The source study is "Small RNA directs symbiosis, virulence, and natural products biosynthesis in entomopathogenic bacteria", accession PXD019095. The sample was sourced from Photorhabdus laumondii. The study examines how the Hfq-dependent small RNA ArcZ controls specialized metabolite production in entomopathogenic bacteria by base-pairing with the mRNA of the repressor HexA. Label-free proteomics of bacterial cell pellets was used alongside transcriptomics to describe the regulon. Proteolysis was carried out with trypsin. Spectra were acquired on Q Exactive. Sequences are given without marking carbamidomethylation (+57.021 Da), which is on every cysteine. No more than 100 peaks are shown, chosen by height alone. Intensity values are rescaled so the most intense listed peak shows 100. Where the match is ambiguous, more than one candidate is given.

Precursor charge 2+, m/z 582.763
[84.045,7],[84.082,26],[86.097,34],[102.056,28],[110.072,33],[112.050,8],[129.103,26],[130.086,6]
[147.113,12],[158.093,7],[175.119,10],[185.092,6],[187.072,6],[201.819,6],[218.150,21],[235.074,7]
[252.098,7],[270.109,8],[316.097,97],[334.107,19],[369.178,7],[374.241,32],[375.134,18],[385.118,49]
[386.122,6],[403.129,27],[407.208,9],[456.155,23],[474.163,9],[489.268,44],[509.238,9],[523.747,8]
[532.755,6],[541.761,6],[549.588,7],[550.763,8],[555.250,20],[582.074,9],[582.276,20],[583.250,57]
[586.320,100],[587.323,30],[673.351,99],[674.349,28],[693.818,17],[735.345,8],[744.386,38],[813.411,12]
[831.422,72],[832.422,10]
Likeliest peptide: EGM[Oxidation]SASPDGVAK
Reliability: 99%
Competing matches: nothing close
Modified residues: oxidation on M3 | Formula: C46H77N13O20S | Intensity explained: 69% | Species: Photorhabdus laumondii | Neutral mass: 1163.511 Da
Ion assignments: 84.045 = imm(E-H2O) | 84.082 = imm(K-NH3) | 102.056 = a1 | 129.103 = y1-H2O | 130.086 = y1-NH3 | 147.113 = y1 | 185.092 = int(SP) | 187.072 = b2 | 218.150 = y2 | 235.074 = int(M[Oxidation]S) | 270.109 = b3-CH4SO | 316.097 = b3-H2O | 334.107 = b3 | 369.178 = int(PDGV) | 374.241 = y4 | 403.129 = b4-H2O | 407.208 = y9-H2O++ | 474.163 = b5-H2O | 489.268 = y5 | 509.238 = y11-H2O++ | 550.763 = prec-CH4SO++ | 586.320 = y6 | 587.323 = y6 iso1 | 673.351 = y7 | 674.349 = y7 iso1 | 744.386 = y8 | 813.411 = y9-H2O | 831.422 = y9 | 832.422 = y9 iso1